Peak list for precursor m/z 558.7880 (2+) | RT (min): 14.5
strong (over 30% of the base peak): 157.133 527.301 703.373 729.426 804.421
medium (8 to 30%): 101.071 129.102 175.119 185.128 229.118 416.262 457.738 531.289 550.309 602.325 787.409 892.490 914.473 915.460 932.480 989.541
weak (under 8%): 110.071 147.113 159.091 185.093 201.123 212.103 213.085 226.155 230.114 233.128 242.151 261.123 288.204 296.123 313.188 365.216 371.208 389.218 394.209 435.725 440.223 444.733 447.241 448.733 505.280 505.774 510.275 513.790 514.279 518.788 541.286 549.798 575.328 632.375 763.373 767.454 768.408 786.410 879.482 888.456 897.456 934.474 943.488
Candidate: LDTPDKNWK (0.90)
Molecular formula: C50H77N13O16
Calculated mass: 1115.5611 Da
Explained intensity: 10%
Source protein: Polyphosphate kinase-2-related domain-containing protein (Amuc_0478, B2UNU6)
Organism: Akkermansia muciniphila
Measured neutral mass: 1115.561 Da
Residues the ladder does not order: L1-D2, P4-D5, K6-W8
Assigned peaks: y1 = 147.113, y4 = 575.328, y6 = 787.409, y6²⁺ = 394.209, y7 = 888.456, y7²⁺ = 444.733, b2 = 229.118, y1-H2O = 129.102, y7-H2O²⁺ = 435.725, a2 = 201.123, W immonium = 159.091
Probable co-eluting peptide: ALQTTADQIR, charge 2, m/z 558.80; its peaks: y1 = 175.119, b2 = 185.128, y2 = 288.204, b3 = 313.188, y3 = 416.262, y4 = 531.289, y5 = 602.325, y6 = 703.373, y7 = 804.421, y8 = 932.480

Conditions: Sample species: Akkermansia muciniphila ATCC BAA-835. Experimental condition: strain: MucT (ATCC BAA-835); material: cells; medium: basal medium; treatment: vehicle control; time: 21 h. The peptides result from digestion with trypsin. How were the spectra acquired? On Orbitrap Exploris 480, using HCD.